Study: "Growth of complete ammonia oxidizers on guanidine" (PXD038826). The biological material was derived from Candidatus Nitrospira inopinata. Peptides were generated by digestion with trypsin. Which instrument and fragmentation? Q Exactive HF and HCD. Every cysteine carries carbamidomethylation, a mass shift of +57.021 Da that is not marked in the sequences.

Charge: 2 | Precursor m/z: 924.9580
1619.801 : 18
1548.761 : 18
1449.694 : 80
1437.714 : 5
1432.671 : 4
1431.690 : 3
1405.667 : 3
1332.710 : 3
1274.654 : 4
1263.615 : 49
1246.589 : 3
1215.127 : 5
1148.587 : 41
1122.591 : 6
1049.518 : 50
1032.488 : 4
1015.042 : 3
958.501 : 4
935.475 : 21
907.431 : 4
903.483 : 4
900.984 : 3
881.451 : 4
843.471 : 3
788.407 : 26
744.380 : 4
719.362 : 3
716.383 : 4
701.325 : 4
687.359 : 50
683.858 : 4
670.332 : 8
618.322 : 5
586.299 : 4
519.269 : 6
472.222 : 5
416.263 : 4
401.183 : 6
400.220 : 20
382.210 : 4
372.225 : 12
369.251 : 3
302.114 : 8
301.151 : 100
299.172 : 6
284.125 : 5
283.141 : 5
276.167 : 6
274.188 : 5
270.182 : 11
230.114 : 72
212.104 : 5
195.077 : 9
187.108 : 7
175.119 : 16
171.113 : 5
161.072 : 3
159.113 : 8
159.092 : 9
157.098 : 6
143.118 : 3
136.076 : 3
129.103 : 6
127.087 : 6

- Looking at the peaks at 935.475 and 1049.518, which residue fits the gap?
  Delta = 114.043; match: asparagine (N) (residue mass 114.043).

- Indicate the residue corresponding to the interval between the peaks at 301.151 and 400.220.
  The separation is 99.069, consistent with valine (V) at residue mass 99.068.

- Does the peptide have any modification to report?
  None to report.

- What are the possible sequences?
  #1 TQAVWDVNFTPAGWTR	near certain

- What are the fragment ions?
  175.119 -> y1+; 276.167 -> y2+; 519.269 -> y4+; 687.359 -> y6+; 788.407 -> y7+; 935.475 -> y8+; 1049.518 -> y9+; 1148.587 -> y10+; 1263.615 -> y11+; 1449.694 -> y12+; 1548.761 -> y13+; 1619.801 -> y14+; 230.114 -> b2+; 301.151 -> b3+; 400.220 -> b4+; 586.299 -> b5+; 701.325 -> b6+; 670.332 -> y6-NH3+; 1032.488 -> y9-NH3+; 1246.589 -> y11-NH3+; 1431.690 -> y12-H2O+; 1432.671 -> y12-NH3+; 212.104 -> b2-H2O+; 283.141 -> b3-H2O+; 284.125 -> b3-NH3+; 382.210 -> b4-H2O+; 372.225 -> a4+; 143.118 -> int. AV-CO; 171.113 -> int. AV; 299.172 -> int. QAV; 302.114 -> int. WD; 401.183 -> int. VWD; 472.222 -> int. AVWD; 159.092 -> imm(W)

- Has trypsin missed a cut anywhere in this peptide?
  None were missed.

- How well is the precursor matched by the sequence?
  Compared with the calculated m/z (924.9550), the error amounts to +3.2 ppm.